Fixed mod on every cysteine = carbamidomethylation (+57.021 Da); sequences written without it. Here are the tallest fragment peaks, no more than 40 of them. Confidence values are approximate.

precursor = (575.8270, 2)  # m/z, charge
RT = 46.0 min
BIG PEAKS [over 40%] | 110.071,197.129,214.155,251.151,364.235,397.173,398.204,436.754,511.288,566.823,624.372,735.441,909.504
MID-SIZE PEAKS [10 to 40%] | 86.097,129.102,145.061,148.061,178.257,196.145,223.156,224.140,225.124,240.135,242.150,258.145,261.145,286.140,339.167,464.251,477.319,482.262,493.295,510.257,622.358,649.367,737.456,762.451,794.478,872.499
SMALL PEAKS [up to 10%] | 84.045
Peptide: QLN(deam)GILLHLE 99%
Modified residues: deamidation on N3
Calculated monoisotopic mass: 1149.6394 Da
Precursor error: +0.1 ppm
Bond coverage: 8 of 9
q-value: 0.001
Organism: Homo sapiens
Precursor neutral mass: 1149.639 Da
Fragment assignments: [(148.061, "y1 +E"), (261.145, "y2 +L"), (398.204, "y3 +H"), (511.288, "y4 +L"), (624.372, "y5 +L"), (737.456, "y6 +I"), (794.478, "y7 +G"), (909.504, "y8 +N(deam)"), (242.150, "b2 +QL"), (224.140, "b2-H2O"), (225.124, "b2-NH3"), (339.167, "b3-H2O"), (397.173, "b4-NH3"), (510.257, "b5-NH3"), (622.358, "b6-H2O"), (735.441, "b7-H2O"), (872.499, "b8-H2O"), (436.754, "b8-H2O^2"), (493.295, "b9-H2O^2"), (214.155, "a2"), (566.823, "precursor-H2O^2"), (223.156, "int(LH-CO)"), (251.151, "int(LH)"), (286.140, "int(LN(deam)G)"), (364.235, "int(LLH)"), (477.319, "int(ILLH)"), (84.045, "E-H2O immonium"), (86.097, "L/I immonium"), (110.071, "H immonium")]

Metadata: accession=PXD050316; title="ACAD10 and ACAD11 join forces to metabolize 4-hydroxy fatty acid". Source species: Homo sapiens. Experimental condition: material: cell lysate affinity pull-down; extract: anti-HA pull-down. Proteins were proteolysed with Glu-C. Precursors were fragmented using HCD; instrument: Orbitrap Fusion Lumos.